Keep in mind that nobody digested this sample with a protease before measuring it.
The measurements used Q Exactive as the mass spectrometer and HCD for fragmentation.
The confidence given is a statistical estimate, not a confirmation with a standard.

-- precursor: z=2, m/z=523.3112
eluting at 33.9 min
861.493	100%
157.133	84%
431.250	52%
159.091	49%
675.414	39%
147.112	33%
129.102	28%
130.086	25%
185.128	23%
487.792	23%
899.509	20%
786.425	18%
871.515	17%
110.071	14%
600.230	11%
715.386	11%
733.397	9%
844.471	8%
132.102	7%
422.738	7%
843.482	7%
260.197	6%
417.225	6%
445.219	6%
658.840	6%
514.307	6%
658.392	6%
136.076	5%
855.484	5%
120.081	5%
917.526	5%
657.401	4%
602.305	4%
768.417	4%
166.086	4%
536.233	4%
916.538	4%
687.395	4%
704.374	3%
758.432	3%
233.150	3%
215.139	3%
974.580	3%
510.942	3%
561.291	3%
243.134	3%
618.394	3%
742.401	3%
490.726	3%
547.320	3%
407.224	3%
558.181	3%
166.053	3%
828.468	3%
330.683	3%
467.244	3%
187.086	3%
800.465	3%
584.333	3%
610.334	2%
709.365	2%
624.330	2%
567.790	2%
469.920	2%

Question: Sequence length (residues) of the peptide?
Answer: 9 residues long.

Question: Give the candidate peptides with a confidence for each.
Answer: ALWGRTTLK
Chance of being right: 0.99
Alternative assignments: none

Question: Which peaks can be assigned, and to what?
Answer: 129.102 -> y1-H2O, 130.086 -> y1-NH3, 147.112 -> y1, 157.133 -> a2, 159.091 -> imm. W, 185.128 -> b2, 215.139 -> int. TL, 260.197 -> y2, 422.738 -> y7-NH3^2, 431.250 -> y7^2, 487.792 -> y8^2, 514.307 -> parent-H2O^2, 584.333 -> b5, 618.394 -> y5, 657.401 -> y6-H2O, 658.392 -> y6-NH3, 675.414 -> y6, 758.432 -> a7, 768.417 -> b7-H2O, 786.425 -> b7, 843.482 -> y7-H2O, 844.471 -> y7-NH3, 861.493 -> y7, 871.515 -> a8, 899.509 -> b8, 974.580 -> y8